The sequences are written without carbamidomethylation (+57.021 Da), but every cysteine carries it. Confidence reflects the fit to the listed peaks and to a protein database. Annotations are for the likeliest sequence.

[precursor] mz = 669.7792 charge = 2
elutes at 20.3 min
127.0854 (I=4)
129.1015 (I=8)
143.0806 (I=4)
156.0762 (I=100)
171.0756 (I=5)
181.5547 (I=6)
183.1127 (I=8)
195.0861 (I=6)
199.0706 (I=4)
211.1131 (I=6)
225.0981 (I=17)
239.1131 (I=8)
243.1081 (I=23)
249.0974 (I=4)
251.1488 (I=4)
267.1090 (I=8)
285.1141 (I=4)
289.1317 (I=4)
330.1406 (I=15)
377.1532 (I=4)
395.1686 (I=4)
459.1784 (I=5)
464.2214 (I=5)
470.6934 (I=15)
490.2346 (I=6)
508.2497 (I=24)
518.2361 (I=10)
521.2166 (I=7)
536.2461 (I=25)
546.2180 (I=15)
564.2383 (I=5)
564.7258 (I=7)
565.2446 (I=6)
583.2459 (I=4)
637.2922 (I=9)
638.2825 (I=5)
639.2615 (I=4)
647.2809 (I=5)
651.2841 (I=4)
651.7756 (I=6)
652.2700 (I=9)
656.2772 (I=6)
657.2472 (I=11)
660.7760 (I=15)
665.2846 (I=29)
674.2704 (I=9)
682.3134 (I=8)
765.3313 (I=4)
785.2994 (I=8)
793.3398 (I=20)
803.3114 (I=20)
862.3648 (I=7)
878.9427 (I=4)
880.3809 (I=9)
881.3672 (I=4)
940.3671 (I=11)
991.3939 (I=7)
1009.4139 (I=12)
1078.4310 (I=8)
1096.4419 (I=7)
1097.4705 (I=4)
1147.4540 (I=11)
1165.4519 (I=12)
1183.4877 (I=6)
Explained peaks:
156.0762,y1
243.1081,y2
330.1406,y3
459.1784,y4
546.2180,y5
674.2704,y6
803.3114,y7
940.3671,y8
470.6934,y8(2+)
521.2166,y9(2+)
564.7258,y10(2+)
536.2461,b5
665.2846,b6
793.3398,b7
880.3809,b8
1009.4139,b9
1096.4419,b10
1183.4877,b11
225.0981,y2-H2O
657.2472,y6-NH3
785.2994,y7-H2O
518.2361,b5-H2O
647.2809,b6-H2O
862.3648,b8-H2O
991.3939,b9-H2O
1078.4310,b10-H2O
583.2459,b11-H2O(2+)
183.1127,a2
508.2497,a5
637.2922,a6
660.7760,precursor-H2O(2+)
239.1131,TH internal
249.0974,HE-H2O internal
267.1090,HE internal
377.1532,HEQ-H2O internal
395.1686,HEQ internal
Match: (-17.03)-QVSTHEQSESSH
Conf.: high, 99%
Modifications: cyclisation to pyroglutamate on the N-terminus
Chemical formula: C53H79N17O24
Monoisotopic mass: 1337.5484 Da
Precursor mass error: -3.4 ppm
Share of listed intensity explained: 76%
Bond coverage: 10 of 11
From protein: Filaggrin (FLG, P20930)
Species: Homo sapiens
Order taken from the database: Q1-V2

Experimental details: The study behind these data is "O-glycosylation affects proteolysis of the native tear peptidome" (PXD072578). Sampled organism(s): Homo sapiens. No protease digestion was performed before the peptides were measured. Spectra were acquired by HCD fragmentation; the instrument was Orbitrap Eclipse.